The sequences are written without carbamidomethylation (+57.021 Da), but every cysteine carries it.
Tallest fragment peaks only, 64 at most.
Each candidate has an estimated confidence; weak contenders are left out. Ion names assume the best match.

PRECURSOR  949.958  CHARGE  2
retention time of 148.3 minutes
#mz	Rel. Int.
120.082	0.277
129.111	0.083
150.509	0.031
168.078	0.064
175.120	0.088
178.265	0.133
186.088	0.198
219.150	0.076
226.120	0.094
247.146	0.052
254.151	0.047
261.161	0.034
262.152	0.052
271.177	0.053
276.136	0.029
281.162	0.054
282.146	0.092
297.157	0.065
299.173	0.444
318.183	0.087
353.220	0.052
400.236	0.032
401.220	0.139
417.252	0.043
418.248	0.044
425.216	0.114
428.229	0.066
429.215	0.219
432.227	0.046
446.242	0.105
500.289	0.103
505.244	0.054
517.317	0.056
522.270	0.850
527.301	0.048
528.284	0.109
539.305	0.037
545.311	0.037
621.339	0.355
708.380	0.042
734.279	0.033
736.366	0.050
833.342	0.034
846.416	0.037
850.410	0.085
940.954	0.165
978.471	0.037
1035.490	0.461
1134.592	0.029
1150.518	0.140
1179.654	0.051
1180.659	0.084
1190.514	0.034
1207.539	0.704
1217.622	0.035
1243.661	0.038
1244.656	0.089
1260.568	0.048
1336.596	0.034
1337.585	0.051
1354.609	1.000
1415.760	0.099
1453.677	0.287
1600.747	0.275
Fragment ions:
- Imm-F, 120.082
- b_2-H2O, 168.078
- y_1, 175.120
- b_2, 186.088
- int. FV-CO, 219.150
- int. FV, 247.146
- int. IF, 261.161
- y_2, 262.152
- a_3, 271.177
- b_3-H2O, 281.162
- b_3-NH3, 282.146
- b_3, 299.173
- int. GIF, 318.183
- int. GIFV, 417.252
- a_4, 418.248
- y_3, 425.216
- b_4-H2O, 428.229
- b_4-NH3, 429.215
- b_4, 446.242
- y_4-NH3, 505.244
- a_5, 517.317
- y_4, 522.270
- b_5-H2O, 527.301
- b_5-NH3, 528.284
- b_5, 545.311
- y_5, 621.339
- y_6, 736.366
- b_8-H2O, 846.416
- y_7, 850.410
- parent-H2O^2+, 940.954
- y_8, 978.471
- y_9, 1035.490
- y_10, 1150.518
- y_11-NH3, 1190.514
- y_11, 1207.539
- b_12-H2O, 1260.568
- y_12-H2O, 1336.596
- y_12-NH3, 1337.585
- y_12, 1354.609
- y_13, 1453.677
- y_14, 1600.747
ID: QGIFVFGDGQNDVPYSR, probability 0.99
Elemental formula: C85H123N23O27
Cleavages seen: 15 of 16
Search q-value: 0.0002
Protein's organism: Rhizobium etli
Observed mass: 1897.901 Da
Residues whose order the peaks leave open: Q1-G2

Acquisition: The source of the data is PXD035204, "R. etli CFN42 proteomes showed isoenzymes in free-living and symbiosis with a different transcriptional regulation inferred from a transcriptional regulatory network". Sample origin: Rhizobium etli CFN 42. Sample details: strain: CFN42; material: bacteroids from root nodules; setting: symbiosis with Phaseolus vulgaris; time: 18 days post-inoculation. Enzyme: trypsin. MS2 spectra: HCD, acquired on LTQ.